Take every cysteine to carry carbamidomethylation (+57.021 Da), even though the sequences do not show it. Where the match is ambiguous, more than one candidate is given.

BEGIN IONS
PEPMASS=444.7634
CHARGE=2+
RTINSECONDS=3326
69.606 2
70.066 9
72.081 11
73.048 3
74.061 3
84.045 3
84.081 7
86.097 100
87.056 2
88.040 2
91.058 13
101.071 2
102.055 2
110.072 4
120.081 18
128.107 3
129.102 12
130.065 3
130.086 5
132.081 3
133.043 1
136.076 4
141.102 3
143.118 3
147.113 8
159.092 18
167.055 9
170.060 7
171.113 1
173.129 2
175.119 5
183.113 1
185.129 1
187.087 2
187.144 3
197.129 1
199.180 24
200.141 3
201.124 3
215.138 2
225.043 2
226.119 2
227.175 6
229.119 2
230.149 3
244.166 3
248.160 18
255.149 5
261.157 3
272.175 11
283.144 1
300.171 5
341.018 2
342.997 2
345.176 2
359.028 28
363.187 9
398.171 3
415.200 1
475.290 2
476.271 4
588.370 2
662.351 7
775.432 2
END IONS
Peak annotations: 147.113 -> y1; 248.160 -> y2; 363.187 -> y3; 476.271 -> y4; 662.351 -> y5; 775.432 -> y6; 227.175 -> b2; 129.102 -> y1-H2O; 130.086 -> y1-NH3; 230.149 -> y2-H2O; 345.176 -> y3-H2O; 199.180 -> a2; 201.124 -> internal ID-CO; 229.119 -> internal ID; 272.175 -> internal LW-CO; 300.171 -> internal LW; 415.200 -> internal WID; 74.061 -> imm(T); 84.081 -> imm(K-NH3); 86.097 -> imm(L/I); 88.040 -> imm(D); 159.092 -> imm(W)
Interpretation: LLWIDTK
P(correct): 99%
Lower-ranked matches: none in contention
Chemical formula: C43H69N9O11
Monoisotopic mass: 887.5117 Da
Error: +0.7 ppm
Backbone bonds with an ion: 6 of 6
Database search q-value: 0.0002
From protein: Mitochondrial proton/calcium exchanger protein (LETM1, O95202)
Location: 170-176
Species: Homo sapiens
Neutral mass: 887.512 Da

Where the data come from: The sample was taken from Homo sapiens. Sample details: strain: UM-UC-3; material: cultured cells; genotype: HDAC5 overexpression (lentiviral); health: urothelial carcinoma; medium: DMEM GlutaMAX with 10% fetal calf serum. The peptides result from digestion with trypsin. Mass spectrometer Q Exactive, fragmentation HCD.